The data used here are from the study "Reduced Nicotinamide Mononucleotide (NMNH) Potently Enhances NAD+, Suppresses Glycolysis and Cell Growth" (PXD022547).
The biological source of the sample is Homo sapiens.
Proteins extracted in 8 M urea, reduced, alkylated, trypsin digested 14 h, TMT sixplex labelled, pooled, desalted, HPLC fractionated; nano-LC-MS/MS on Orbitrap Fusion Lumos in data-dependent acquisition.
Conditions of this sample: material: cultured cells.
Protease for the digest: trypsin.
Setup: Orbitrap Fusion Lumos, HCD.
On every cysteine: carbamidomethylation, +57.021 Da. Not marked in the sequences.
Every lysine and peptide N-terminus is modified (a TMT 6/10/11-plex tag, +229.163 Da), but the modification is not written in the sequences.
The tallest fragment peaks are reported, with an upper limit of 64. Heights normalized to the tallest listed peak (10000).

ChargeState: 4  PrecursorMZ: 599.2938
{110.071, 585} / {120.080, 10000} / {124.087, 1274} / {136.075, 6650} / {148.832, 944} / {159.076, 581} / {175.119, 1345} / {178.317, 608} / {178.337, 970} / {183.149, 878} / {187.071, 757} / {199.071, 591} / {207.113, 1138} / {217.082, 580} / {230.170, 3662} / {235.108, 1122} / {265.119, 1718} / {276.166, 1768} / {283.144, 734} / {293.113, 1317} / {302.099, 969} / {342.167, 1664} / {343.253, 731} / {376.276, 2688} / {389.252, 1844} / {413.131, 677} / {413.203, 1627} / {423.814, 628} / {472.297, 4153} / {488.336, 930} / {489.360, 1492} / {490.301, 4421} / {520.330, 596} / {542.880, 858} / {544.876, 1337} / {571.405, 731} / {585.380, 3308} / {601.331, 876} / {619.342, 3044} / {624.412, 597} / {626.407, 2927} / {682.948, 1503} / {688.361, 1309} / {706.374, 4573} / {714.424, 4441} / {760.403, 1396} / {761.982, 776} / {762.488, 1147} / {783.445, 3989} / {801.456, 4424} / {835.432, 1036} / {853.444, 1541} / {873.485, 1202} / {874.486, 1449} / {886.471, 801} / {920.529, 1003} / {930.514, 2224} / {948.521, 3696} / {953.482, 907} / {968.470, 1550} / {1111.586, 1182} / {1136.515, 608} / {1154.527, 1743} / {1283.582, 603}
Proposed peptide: IEIESFYEGEDFSETLTR (confidence 99%)
Modifications: only the fixed ones
Formula: C104[13C]4H161N22[15N]O38
Explained intensity: 73%
Protein's organism: Homo sapiens
Neutral mass: 2393.146 Da
Stretches of unproven order: G9-E10
Fragment annotation: 175.119: y1+, 276.166: y2+, 389.252: y3+, 490.301: y4+, 619.342: y5+, 706.374: y6+, 853.444: y7+, 968.470: y8+, 1154.527: y10+, 1283.582: y11+, 343.253: b1+, 472.297: b2+, 585.380: b3+, 714.424: b4+, 801.456: b5+, 948.521: b6+, 1111.586: b7+, 601.331: y5-H2O+, 688.361: y6-H2O+, 835.432: y7-H2O+, 1136.515: y10-H2O+, 783.445: b5-H2O+, 930.514: b6-H2O+, 920.529: a6+, 159.076: internal-EG-CO, 187.071: internal-EG, 199.071: internal-ES-H2O, 207.113: internal-SF-CO, 217.082: internal-ES, 235.108: internal-SF, 265.119: internal-YE-CO, 293.113: internal-YE, 302.099: internal-GED, 120.080: imm(F), 136.075: imm(Y), 230.170: intact tag